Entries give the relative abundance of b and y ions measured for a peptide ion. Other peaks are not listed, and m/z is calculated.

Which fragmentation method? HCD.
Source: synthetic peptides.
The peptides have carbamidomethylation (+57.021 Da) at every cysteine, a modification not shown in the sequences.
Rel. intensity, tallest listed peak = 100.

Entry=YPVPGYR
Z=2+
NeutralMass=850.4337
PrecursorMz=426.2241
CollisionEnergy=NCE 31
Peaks
492.26: 100% = y4
591.32: 19% = y5
688.38: 19% = y6
261.12: 18% = b2
246.63: 12% = y4^2
175.12: 5% = y1
344.69: 3% = y6^2
395.20: 3% = y3
360.19: 2% = b3

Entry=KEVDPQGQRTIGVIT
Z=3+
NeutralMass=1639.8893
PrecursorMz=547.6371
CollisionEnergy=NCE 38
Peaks
120.07: 100% = y1
472.24: 56% = b4
655.35: 46% = b12^2
233.15: 25% = y2
704.88: 23% = b13^2
357.21: 16% = b3
258.14: 10% = b2
570.29: 9% = b10^2
626.84: 6% = b11^2
1309.69: 5% = b12
519.77: 4% = b9^2
1252.66: 4% = b11
569.29: 2% = b5

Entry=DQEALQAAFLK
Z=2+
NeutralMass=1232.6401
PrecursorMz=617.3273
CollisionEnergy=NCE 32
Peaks
244.09: 100% = b2
990.56: 52% = y9
861.52: 48% = y8
790.48: 44% = y7
373.14: 39% = b3
677.40: 34% = y6
549.34: 33% = y5
407.27: 27% = y3
478.30: 21% = y4
147.11: 18% = y1
444.17: 18% = b4
260.20: 16% = y2
339.20: 1% = y6^2
395.74: 1% = y7^2
756.35: 1% = b7
827.39: 1% = b8

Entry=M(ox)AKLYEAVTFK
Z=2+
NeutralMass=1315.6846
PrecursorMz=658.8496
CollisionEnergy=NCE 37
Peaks
147.11: 100% = y1
395.23: 99% = y3
294.18: 93% = y2
857.44: 65% = y7
970.52: 45% = y8
219.08: 41% = b2
823.40: 37% = b7
565.33: 30% = y5
694.38: 29% = y6
347.17: 24% = b3
460.26: 24% = b4
494.30: 21% = y4
283.17: 19% = y5^2
752.36: 19% = b6
549.81: 13% = y9^2
623.32: 13% = b5
1098.62: 12% = y9
412.20: 11% = b7^2
922.47: 8% = b8
512.26: 5% = b9^2
585.33: 5% = y10^2
376.69: 4% = b6^2
1023.52: 4% = b9
1169.66: 4% = y10
312.16: 1% = b5^2

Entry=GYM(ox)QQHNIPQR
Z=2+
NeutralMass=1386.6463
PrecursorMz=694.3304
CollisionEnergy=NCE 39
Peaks
400.23: 100% = y3
764.42: 55% = y6
627.36: 39% = y5
175.12: 36% = y1
513.31: 24% = y4
221.09: 23% = b2
892.47: 23% = y7
1020.53: 12% = y8
368.13: 10% = b3
382.71: 7% = y6^2
303.18: 6% = y2
496.19: 4% = b4
761.30: 1% = b6
988.43: 1% = b8

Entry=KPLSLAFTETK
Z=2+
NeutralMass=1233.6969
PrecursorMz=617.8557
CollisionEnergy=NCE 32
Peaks
1106.61: 100% = y10
248.16: 73% = y2
896.47: 73% = y8
1009.56: 49% = y9
553.81: 39% = y10^2
696.36: 35% = y6
147.11: 27% = y1
625.32: 25% = y5
226.15: 24% = b2
987.55: 23% = b9
478.25: 20% = y4
809.44: 20% = y7
1088.60: 18% = b10
339.24: 17% = b3
757.46: 12% = b7
610.39: 11% = b6
539.36: 10% = b5
544.80: 10% = b10^2
377.20: 8% = y3
426.27: 8% = b4
858.51: 8% = b8
429.76: 1% = b8^2

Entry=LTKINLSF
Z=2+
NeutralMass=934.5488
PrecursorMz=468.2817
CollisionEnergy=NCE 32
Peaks
166.09: 100% = y1
253.12: 43% = y2
570.36: 30% = b5
721.42: 18% = y6
822.47: 18% = y7
683.45: 13% = b6
215.14: 10% = b2
456.32: 9% = b4
770.48: 6% = b7
343.23: 4% = b3
385.74: 2% = b7^2

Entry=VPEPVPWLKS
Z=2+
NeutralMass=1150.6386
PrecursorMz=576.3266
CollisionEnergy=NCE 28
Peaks
526.79: 100% = y9^2
826.48: 48% = y7
630.36: 23% = y5
326.17: 20% = b3
197.13: 16% = b2
918.51: 15% = b8
234.14: 14% = y2
955.52: 12% = y8
423.22: 8% = b4
522.29: 8% = b5
413.74: 7% = y7^2
1052.58: 6% = y9
805.42: 5% = b7
347.23: 3% = y3
315.68: 2% = y5^2
533.31: 2% = y4
729.43: 2% = y6
478.27: 1% = y8^2

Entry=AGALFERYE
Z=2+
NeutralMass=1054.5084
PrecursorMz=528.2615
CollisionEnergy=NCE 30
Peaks
743.34: 100% = y5
596.27: 38% = y4
200.10: 36% = b3
856.42: 29% = y6
129.07: 12% = b2
467.22: 9% = y3
927.46: 8% = y7
984.48: 8% = y8
313.19: 6% = b4
428.71: 5% = y6^2
372.17: 4% = y5^2
148.06: 3% = y1
311.12: 3% = y2
745.40: 3% = b7
460.26: 1% = b5

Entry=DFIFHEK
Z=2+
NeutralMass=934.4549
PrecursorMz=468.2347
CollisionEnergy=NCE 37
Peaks
413.21: 100% = y3
560.28: 92% = y4
673.37: 58% = y5
263.10: 48% = b2
276.16: 37% = y2
147.11: 11% = y1
820.44: 9% = y6
337.19: 4% = y5^2
376.19: 2% = b3
410.72: 1% = y6^2